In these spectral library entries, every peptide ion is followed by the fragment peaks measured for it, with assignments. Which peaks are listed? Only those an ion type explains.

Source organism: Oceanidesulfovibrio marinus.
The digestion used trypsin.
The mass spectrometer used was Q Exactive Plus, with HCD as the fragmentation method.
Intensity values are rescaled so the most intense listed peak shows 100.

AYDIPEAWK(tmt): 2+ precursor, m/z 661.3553
102.055[2%] (imm(E))
136.075[13%] (imm(Y))
199.107[12%] (int(PE-28))
201.087[1%] (int(EA))
207.113[24%] (a2)
227.102[19%] (int(PE))
230.170[28%] (whole tag)
235.107[26%] (b2)
279.097[14%] (int(YD))
298.139[11%] (int(PEA))
350.134[100%] (b3)
376.275[39%] (y1)
421.243[3%] (y5-18^2)
430.247[22%] (y5^2)
484.218[1%] (int(PEAW))
562.354[19%] (y2)
633.391[28%] (y3)
762.435[10%] (y4)
859.486[75%] (y5)
1087.603[2%] (y7)
Certainty: 0.99

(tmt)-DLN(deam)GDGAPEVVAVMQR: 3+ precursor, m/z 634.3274
175.119[22%] (y1)
230.170[64%] (whole tag)
326.170[44%] (int(PEV))
434.217[23%] (y3)
458.280[21%] (b2)
514.781[31%] (y9^2)
533.286[25%] (y4)
573.306[32%] (b3)
604.323[63%] (y5)
703.393[60%] (y6)
745.358[16%] (b5)
802.377[53%] (b6)
802.460[38%] (y7)
845.421[24%] (a7)
873.415[100%] (b7)
931.499[19%] (y8)
1028.554[33%] (y9)
1099.509[13%] (b9)
Certainty: 0.99

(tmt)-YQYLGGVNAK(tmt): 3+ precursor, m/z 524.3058
136.076[53%] (imm(Y))
157.097[6%] (int(GV))
158.092[9%] (int(NA-28))
186.087[7%] (int(NA))
214.119[8%] (int(VN))
230.170[47%] (whole tag)
365.239[7%] (a1)
376.275[100%] (y1)
393.233[29%] (b1)
447.312[51%] (y2)
521.292[59%] (b2)
544.329[25%] (y3-17)
561.355[98%] (y3)
656.360[11%] (a3)
684.354[77%] (b3)
757.441[11%] (y6-17)
774.467[20%] (y6)
797.439[19%] (b4)
854.460[17%] (b5)
911.482[63%] (b6)
1010.548[7%] (b7)
Certainty: 0.99